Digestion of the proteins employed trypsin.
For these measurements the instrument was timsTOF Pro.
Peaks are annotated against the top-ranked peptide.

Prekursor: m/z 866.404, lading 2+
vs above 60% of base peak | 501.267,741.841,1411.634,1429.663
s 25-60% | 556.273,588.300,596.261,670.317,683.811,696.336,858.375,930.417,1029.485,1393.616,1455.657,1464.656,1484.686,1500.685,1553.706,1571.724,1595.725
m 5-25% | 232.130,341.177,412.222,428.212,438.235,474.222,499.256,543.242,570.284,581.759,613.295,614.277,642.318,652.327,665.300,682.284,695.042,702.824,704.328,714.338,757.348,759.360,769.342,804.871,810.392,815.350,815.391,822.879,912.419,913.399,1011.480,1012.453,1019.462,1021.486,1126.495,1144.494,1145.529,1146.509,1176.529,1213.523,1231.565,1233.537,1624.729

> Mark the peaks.
232.130 -> y3, 412.222 -> internal PTAAA, 428.212 -> b4, 501.267 -> y6, 556.273 -> b5, 570.284 -> y7-H2O, 588.300 -> y7, 613.295 -> b6, 696.336 -> b7-H2O, 714.338 -> b7, 815.391 -> b8, 913.399 -> b9-NH3, 930.417 -> b9, 1011.480 -> b10-H2O, 1012.453 -> b10-NH3, 1029.485 -> b10, 1126.495 -> b11-H2O, 1176.529 -> y13, 1213.523 -> b12-H2O, 1411.634 -> b14-H2O, 1500.685 -> b15, 1553.706 -> b16-H2O, 1571.724 -> b16

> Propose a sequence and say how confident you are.
- VDVNQGTTDVDSPTAAAA (prob. 99%)

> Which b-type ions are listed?
b4, b5, b6, b7, b8, b9, b10, b15 and b16.

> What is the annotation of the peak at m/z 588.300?
The ion y7 gives the peak at m/z 588.300; it corresponds to the last 7 residues (SPTAAAA), charge 1+.

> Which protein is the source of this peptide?
TonB-dependent receptor (CCNA_00210, A0A0H3C4Q2), residues 142 to 159.

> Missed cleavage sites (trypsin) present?
Zero.